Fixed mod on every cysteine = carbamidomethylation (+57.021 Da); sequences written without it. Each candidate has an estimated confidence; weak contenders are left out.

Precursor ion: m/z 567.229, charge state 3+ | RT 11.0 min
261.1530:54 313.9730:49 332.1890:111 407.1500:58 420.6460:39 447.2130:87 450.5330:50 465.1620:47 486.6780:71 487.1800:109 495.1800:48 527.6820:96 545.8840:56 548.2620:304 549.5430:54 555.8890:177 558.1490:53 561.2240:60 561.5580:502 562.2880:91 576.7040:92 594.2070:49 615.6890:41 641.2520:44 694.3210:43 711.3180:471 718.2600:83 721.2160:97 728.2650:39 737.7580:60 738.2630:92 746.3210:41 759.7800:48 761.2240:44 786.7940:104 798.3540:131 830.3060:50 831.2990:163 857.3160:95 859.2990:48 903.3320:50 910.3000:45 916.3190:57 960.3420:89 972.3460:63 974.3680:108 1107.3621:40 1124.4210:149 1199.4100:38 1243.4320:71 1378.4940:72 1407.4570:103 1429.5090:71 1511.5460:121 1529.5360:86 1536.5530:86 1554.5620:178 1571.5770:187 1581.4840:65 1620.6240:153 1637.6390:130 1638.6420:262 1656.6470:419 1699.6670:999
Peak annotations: 261.15 -> y2 +NK; 332.19 -> y3 +A; 447.21 -> y4 +D; 548.26 -> y5 +T; 711.32 -> y6 +Y; 798.35 -> y7 +S; 1571.58 -> y14; 495.18 -> b9++; 576.70 -> b10++ +Y; 1554.56 -> y14-NH3; 1536.55 -> b14-NH3; 561.22 -> p-H2O+++; 561.56 -> p-NH3+++; 1699.67 -> p
Best hit: KTGQVDGYSYTDANK and an iron(III) ion in place of three protons (+52.911 Da), position not fixed by the fragments
ID confidence: 90%
Other candidates: n/a
Protein: Cytochrome c (PDIGIT_LOCUS12713, A0A9W4UR09)
Protein positions: 92-106

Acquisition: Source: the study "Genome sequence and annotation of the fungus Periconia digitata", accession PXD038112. Material from Periconia digitata was analysed. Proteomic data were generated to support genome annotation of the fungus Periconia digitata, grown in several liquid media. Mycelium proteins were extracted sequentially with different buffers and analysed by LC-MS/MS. Sample details: strain: Y3 (CNCM I-4278); material: mycelium. The digesting enzyme was trypsin. Data acquired on timsTOF Pro.